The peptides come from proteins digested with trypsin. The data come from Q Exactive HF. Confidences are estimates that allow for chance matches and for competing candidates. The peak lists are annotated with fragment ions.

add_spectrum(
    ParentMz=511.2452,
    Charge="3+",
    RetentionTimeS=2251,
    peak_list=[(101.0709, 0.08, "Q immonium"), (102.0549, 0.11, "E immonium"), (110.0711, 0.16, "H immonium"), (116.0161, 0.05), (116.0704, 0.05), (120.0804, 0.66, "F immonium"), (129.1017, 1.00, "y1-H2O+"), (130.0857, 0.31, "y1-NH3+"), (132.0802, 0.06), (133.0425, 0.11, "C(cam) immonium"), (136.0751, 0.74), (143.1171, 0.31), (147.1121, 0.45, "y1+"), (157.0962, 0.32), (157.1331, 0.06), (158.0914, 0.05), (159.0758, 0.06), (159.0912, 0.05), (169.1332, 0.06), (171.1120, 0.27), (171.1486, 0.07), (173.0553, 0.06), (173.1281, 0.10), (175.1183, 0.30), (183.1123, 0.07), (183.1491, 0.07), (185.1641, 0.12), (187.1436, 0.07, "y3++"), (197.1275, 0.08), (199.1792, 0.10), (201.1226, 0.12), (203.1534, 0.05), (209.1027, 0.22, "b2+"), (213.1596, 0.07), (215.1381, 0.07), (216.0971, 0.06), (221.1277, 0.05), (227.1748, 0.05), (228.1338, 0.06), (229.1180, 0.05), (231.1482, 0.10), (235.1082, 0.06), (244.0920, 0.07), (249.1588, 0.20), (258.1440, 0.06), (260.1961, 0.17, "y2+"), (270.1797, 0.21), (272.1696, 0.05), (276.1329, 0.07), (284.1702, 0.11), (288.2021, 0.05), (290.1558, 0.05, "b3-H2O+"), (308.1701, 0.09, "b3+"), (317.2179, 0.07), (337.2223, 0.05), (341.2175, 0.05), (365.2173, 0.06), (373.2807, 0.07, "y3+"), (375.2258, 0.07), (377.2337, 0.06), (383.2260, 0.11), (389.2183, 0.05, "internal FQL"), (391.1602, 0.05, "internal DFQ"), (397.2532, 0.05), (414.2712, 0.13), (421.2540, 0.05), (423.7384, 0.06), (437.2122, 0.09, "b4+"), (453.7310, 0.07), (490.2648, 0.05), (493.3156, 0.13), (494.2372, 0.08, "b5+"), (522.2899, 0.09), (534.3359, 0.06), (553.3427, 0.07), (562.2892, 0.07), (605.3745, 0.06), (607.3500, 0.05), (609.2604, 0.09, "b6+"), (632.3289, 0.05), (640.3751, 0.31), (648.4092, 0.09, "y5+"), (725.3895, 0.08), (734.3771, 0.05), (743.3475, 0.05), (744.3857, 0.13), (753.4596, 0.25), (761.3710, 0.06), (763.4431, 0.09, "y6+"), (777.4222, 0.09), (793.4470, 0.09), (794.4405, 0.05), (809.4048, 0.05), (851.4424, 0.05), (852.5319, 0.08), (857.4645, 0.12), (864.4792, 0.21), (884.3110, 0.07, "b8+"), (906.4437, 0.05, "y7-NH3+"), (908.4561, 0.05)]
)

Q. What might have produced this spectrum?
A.
1. HAVEGDC(cam)DFQLLK (prob. 99%)